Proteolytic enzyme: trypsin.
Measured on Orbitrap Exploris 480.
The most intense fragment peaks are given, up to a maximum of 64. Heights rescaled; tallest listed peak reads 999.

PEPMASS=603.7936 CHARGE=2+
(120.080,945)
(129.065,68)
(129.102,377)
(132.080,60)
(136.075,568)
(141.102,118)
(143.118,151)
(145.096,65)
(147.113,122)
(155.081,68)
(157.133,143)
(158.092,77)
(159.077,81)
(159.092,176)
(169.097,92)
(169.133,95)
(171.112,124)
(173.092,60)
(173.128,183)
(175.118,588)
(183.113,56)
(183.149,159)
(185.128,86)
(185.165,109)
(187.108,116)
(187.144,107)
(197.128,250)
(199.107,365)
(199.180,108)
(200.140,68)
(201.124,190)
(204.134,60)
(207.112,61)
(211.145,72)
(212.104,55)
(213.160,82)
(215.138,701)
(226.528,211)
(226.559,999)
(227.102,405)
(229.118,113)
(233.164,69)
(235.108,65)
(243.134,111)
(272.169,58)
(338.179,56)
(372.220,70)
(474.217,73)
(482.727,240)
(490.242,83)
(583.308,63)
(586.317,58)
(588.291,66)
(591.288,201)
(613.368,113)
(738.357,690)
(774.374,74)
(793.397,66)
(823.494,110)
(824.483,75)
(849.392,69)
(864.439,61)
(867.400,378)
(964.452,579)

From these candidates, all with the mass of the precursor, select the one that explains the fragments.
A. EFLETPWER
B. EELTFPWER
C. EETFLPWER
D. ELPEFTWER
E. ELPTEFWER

Best fit: D

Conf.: 99%
Ions assigned: Imm-F 120.080 | y1-NH3 158.092 | Imm-W 159.092 | y1 175.118 | internal LP-CO 183.149 | internal PE-CO 199.107 | internal LP 211.145 | a2 215.138 | internal PE 227.102 | b2 243.134 | y7-NH3++ 474.217 | y7++ 482.727 | y3 490.242 | y4 591.288 | y5 738.357 | y6-H2O 849.392 | y6 867.400 | y7 964.452